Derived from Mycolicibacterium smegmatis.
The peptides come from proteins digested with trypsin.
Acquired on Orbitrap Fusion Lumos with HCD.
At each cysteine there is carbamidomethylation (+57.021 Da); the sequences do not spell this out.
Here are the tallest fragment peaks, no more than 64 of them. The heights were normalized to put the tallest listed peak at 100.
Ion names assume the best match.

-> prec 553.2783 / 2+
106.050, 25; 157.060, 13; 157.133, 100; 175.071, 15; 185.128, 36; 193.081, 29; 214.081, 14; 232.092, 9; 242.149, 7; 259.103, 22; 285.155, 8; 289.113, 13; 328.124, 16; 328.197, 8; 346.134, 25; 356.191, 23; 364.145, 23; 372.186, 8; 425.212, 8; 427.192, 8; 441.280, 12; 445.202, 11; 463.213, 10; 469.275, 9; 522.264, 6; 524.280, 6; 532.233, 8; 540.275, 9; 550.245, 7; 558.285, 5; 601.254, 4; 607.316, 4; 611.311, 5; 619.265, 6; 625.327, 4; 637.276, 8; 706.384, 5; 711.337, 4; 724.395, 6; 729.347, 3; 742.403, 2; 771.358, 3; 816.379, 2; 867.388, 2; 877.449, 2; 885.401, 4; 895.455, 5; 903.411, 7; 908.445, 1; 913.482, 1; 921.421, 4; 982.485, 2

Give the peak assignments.
y1 (106.05) | y2 (193.08) | y5 (364.15) | y6 (463.21) | y7 (550.25) | y8 (637.28) | y12 (921.42) | b2 (185.13) | b3 (242.15) | b5 (356.19) | b6 (469.28) | b9 (742.40) | y2-H2O (175.07) | y3-H2O (232.09) | y4-H2O (289.11) | y5-H2O (346.13) | y6-H2O (445.20) | y7-H2O (532.23) | y8-H2O (619.27) | y12-H2O (903.41) | b8-H2O (625.33) | b9-H2O (724.40) | b12-H2O (895.46) | b13-H2O (982.49) | a2 (157.13) | a5 (328.20) | a6 (441.28) | int GGGS (259.10) | int IGGG (285.16)

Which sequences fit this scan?
AIGGGLSSVGGGSS (confidence 0.99)

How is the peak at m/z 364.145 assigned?
For m/z 364.145, the assignment is y5: the last 5 residues (GGGSS), charge 1+.

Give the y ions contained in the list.
y1, y2, y5, y6, y7, y8 and y12.